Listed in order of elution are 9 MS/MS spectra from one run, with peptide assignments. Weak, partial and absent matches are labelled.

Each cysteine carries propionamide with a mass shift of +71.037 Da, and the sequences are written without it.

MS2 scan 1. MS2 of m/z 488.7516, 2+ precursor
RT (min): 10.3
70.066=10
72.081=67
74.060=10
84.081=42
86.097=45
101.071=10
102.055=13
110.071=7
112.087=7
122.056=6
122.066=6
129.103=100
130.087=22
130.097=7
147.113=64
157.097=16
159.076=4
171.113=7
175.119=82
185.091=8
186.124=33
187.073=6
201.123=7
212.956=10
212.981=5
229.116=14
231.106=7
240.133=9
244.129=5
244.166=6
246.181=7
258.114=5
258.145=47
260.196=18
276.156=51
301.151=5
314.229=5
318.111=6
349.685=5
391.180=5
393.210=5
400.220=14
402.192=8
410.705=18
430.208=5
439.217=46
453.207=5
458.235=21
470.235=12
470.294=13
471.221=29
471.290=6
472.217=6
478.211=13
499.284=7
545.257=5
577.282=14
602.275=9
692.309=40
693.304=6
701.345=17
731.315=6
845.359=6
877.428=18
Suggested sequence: VGKDVSDEK, 99%
Chemical formula: C40H69N11O17 | Cleavages seen: 8 of 8 | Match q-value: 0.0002 | Precursor neutral mass: 975.489 Da | Order taken from the database: none
Fragment annotation: 147.113 y1 | 276.156 y2 | 391.180 y3 | 478.211 y4 | 577.282 y5 | 692.309 y6 | 410.705 y7^2 | 877.428 y8 | 439.217 y8^2 | 157.097 b2 | 400.220 b4 | 499.284 b5 | 701.345 b7 | 130.087 y1-17 | 258.145 y2-18 | 402.192 y7-17^2 | 430.208 y8-18^2 | 129.103 a2 | 471.290 a5 | 186.124 internal GK | 244.129 internal KD | 301.151 internal GKD | 72.081 Imm-V | 84.081 Imm-K-17 | 102.055 Imm-E

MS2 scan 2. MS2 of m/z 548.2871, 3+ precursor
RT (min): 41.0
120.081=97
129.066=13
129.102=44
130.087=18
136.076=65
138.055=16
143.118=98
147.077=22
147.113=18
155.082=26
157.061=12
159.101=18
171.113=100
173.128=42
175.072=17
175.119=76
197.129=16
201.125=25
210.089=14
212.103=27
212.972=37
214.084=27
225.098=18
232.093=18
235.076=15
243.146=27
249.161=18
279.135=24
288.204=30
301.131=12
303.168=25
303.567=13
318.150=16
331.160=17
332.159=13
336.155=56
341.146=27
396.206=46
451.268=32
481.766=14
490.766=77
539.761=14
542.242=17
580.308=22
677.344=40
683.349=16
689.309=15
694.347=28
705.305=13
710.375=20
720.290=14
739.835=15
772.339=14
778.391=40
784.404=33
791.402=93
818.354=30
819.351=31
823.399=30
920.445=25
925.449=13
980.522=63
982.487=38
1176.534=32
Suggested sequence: SSGVISMPVTAQATHR isolated at M+1, 90%
Chemical formula: C68H116N22O23S | Cleavages seen: 6 of 15 | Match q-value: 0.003 | Precursor neutral mass: 1641.839 Da (M+1 peak) | Order taken from the database: I5-M7, P8-V9, T10-H15
Fragment annotation: 175.119 y1 | 784.404 y7 | 980.522 y9 | 490.766 y9^2 | 175.072 b2 | 232.093 b3 | 331.160 b4 | 157.061 b2-18 | 214.084 b3-18 | 147.077 a2 | 303.168 a4

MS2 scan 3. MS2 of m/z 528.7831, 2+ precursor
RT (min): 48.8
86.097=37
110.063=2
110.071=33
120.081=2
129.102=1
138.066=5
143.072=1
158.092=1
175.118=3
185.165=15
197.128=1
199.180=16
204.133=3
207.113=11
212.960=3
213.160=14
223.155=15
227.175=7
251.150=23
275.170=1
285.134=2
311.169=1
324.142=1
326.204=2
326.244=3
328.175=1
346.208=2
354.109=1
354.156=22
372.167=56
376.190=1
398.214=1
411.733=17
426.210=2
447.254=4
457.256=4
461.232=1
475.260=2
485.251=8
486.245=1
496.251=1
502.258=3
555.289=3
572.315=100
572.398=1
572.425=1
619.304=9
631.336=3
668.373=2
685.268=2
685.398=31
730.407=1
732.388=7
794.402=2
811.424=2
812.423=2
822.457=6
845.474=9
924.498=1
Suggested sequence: SFHLPVNSR, 99%
Chemical formula: C47H73N15O13 | Cleavages seen: 7 of 8 | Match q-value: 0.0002 | Precursor neutral mass: 1055.552 Da | Order taken from the database: S1-F2
Fragment annotation: 175.118 y1 | 376.190 y3 | 475.260 y4 | 572.315 y5 | 685.398 y6 | 822.457 y7 | 411.733 y7^2 | 372.167 b3 | 485.251 b4 | 398.214 b7^2 | 158.092 y1-17 | 457.256 y4-18 | 555.289 y5-17 | 668.373 y6-17 | 354.156 b3-18 | 207.113 a2 | 197.128 internal PV | 223.155 internal HL-28 | 251.150 internal HL | 285.134 internal FH | 311.169 internal PVN | 86.097 Imm-L/I | 110.071 Imm-H | 120.081 Imm-F

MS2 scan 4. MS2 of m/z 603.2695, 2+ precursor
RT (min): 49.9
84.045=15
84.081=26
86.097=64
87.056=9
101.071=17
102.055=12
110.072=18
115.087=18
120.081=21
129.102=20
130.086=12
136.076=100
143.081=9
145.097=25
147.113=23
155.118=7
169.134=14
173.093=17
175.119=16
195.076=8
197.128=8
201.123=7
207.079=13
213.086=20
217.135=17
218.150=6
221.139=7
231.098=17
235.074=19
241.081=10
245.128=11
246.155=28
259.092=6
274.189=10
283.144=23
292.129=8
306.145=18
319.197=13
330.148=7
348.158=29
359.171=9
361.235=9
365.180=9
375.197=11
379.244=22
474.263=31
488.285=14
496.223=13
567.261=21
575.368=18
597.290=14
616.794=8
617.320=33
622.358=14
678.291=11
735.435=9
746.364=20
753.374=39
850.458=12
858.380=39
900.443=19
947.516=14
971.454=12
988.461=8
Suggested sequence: M[Oxidation]SIYQAMW[Dioxidation]K, 85%
Chemical formula: C53H80N12O16S2 | Cleavages seen: 6 of 8 | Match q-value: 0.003 | Precursor neutral mass: 1204.524 Da | Order taken from the database: M1-S2, Y4-Q5
Fragment annotation: 147.113 y1 | 365.180 y2 | 496.223 y3 | 567.261 y4 | 858.380 y6 | 971.454 y7 | 235.074 b2 | 348.158 b3 | 129.102 y1-18 | 130.086 y1-17 | 678.291 y5-17 | 330.148 b3-18 | 207.079 a2 | 84.045 Imm-Q-17 | 84.081 Imm-K-17 | 86.097 Imm-L/I | 101.071 Imm-Q | 136.076 Imm-Y

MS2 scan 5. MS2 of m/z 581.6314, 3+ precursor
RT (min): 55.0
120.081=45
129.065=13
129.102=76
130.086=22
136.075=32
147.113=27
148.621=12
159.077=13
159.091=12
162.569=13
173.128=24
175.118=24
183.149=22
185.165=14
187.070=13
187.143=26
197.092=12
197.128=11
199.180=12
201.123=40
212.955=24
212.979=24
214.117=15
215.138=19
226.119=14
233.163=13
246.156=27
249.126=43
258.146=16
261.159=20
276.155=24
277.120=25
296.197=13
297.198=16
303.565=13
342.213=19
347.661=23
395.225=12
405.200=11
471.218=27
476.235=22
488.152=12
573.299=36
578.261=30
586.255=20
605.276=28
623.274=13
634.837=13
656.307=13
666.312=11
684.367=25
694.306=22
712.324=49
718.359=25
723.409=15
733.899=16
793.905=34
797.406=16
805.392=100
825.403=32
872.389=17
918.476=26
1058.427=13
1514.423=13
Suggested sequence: PSSQAPSGLLSLEAEEK, 99%
Chemical formula: C74H123N19O29 | Cleavages seen: 10 of 16 | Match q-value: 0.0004 | Precursor neutral mass: 1741.872 Da | Order taken from the database: P1-A5, P6-G8
Fragment annotation: 147.113 y1 | 276.155 y2 | 405.200 y3 | 476.235 y4 | 605.276 y5 | 718.359 y6 | 805.392 y7 | 918.476 y8 | 471.218 b5 | 712.324 b8 | 825.403 b9 | 129.102 y1-18 | 130.086 y1-17 | 258.146 y2-18

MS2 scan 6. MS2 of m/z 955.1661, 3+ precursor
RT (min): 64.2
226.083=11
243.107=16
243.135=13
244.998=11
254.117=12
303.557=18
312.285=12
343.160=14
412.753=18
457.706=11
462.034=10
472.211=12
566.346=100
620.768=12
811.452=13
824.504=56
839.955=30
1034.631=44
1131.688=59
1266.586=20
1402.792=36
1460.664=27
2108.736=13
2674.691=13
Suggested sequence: NQSSTETEKPASSLPSSPPLPPQLLTR isolated at M+1, 60%
Precursor neutral mass: 2862.476 Da (M+1 peak)
Fragment annotation: 824.504 y7 | 412.753 y7^2 | 1034.631 y9 | 1131.688 y10 | 566.346 y10^2 | 1402.792 y13 | 243.107 b2 | 1460.664 b14 | 226.083 b2-17 | 343.160 internal PASS

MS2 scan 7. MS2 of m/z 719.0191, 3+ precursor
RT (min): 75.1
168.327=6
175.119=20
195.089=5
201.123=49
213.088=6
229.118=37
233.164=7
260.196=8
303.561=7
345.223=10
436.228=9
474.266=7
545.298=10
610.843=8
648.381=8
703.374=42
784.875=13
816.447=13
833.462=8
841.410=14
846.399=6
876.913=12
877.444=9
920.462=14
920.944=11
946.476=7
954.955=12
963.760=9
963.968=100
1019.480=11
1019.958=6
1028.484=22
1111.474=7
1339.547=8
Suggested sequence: VESSALELTEEELGTAEAVR plus a sodium ion in place of a proton (+21.982 Da), site not determined, 90%
Precursor neutral mass: 2154.035 Da
Fragment annotation: 175.119 y1 | 345.223 y3 | 474.266 y4 | 545.298 y5 | 703.374 y7 | 816.447 y8 | 784.875 y14^2 | 841.410 y15^2 | 920.462 y17^2 | 963.968 y18^2 | 1028.484 y19^2 | 229.118 b2 | 954.955 y18-18^2 | 1019.480 y19-18^2 | 1019.958 y19-17^2 | 201.123 a2

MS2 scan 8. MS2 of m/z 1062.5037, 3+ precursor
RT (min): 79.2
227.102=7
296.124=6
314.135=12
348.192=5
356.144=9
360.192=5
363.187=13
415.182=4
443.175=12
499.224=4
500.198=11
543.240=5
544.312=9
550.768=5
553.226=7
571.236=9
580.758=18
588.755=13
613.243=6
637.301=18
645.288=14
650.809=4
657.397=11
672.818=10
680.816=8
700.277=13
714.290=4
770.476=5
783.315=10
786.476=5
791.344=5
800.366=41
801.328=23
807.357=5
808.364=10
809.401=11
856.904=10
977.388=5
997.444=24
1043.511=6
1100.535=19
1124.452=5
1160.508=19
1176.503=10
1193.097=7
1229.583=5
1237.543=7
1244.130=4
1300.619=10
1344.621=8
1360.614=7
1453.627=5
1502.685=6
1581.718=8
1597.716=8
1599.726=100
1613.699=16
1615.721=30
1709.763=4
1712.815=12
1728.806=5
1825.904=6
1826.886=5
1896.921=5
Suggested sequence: no confident match
Precursor neutral mass: 3184.489 Da

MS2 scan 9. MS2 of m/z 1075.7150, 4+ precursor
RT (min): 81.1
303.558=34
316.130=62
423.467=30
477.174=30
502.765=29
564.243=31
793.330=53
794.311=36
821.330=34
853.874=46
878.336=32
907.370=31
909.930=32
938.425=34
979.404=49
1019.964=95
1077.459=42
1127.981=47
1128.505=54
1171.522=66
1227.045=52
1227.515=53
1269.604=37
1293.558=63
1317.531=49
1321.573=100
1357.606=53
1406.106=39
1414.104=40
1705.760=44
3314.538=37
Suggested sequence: WESNYNTQATNYNAGDQSTDYGIFQINSHWWCNDGK isolated at M+1, 75%
Precursor neutral mass: 4298.831 Da (M+1 peak)
Fragment annotation: 793.330 y6 | 979.404 y7 | 1317.531 y10 | 1705.760 y13 | 909.930 y14^2 | 938.425 y15^2 | 1019.964 y16^2 | 1077.459 y17^2 | 1127.981 y18^2 | 1171.522 y19^2 | 1321.573 y22^2 | 1414.104 y24^2 | 316.130 b2 | 794.311 b6 | 1227.045 y20-17^2 | 878.336 b7-17

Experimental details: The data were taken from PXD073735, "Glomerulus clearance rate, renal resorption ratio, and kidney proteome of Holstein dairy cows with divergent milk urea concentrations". The sample is from Bos taurus. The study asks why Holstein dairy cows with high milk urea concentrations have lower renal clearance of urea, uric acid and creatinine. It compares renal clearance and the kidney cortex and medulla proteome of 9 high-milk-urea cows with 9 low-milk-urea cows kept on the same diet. The sample: strain: German Holstein; material: kidney cortex and medulla; medium: total mixed ration, 15% crude protein. Enzyme: trypsin. Instrument | Q Exactive HF.